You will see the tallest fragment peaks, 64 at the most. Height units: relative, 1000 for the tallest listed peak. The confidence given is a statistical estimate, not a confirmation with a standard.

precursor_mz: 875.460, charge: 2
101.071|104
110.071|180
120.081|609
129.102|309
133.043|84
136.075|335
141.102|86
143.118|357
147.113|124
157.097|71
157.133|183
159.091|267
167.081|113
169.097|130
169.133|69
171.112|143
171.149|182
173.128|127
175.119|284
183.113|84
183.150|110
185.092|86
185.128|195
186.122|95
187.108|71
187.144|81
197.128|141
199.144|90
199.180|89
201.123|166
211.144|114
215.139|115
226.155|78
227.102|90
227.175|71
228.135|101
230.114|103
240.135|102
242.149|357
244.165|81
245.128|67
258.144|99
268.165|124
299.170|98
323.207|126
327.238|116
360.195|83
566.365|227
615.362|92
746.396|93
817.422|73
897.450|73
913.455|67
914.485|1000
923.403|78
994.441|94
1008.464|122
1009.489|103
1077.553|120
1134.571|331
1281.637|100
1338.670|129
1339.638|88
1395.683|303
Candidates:
1) ALGIGGFGYPAMAAINAR - confident
Modifications: none | Formula: C79H124N22O21S | Monoisotopic mass: 1748.9032 Da | Explained intensity: 52% | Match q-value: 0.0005 | Protein match: Protein disulfide-isomerase A6 (PDIA6, Q15084) | Residues: 348-365 | Measured neutral mass: 1748.905 Da | Specificity: one end was not made by the enzyme
Fragment ions: 175.119 [y1] | 360.195 [y3] | 615.362 [y6] | 746.396 [y7] | 914.485 [y9] | 1077.553 [y10] | 1134.571 [y11] | 1281.637 [y12] | 1338.670 [y13] | 1395.683 [y14] | 185.128 [b2] | 242.149 [b3] | 897.450 [y9-NH3] | 157.133 [a2] | 141.102 [internal PA-CO] | 143.118 [internal LG-CO] | 169.097 [internal PA] | 171.112 [internal LG] | 228.135 [internal IN] | 299.170 [internal AIN] | 120.081 [F immonium] | 136.075 [Y immonium]

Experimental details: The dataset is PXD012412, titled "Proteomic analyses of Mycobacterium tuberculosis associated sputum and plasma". The study's record names Mycobacterium tuberculosis and Homo sapiens. The sample: extract: FASP tryptic digest. Proteolysis: trypsin. The spectra come from Q Exactive, and fragmentation was by HCD.